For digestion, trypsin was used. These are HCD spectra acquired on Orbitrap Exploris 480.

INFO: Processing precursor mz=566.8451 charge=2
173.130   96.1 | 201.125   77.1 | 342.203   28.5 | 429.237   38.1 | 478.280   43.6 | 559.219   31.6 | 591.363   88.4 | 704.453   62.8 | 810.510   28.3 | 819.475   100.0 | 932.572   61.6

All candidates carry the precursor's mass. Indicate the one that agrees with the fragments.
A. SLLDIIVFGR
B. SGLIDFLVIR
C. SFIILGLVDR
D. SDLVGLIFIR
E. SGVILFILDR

The answer is A. Tally of matched b and y ions: 7 for A, 0 for B, 0 for C, 0 for D and 0 for E.

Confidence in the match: 99%
Fragment annotation: {"478.280": "y4", "591.363": "y5", "704.453": "y6", "819.475": "y7", "932.572": "y8", "201.125": "b2", "429.237": "b4", "173.130": "a2", "342.203": "internal LLD"}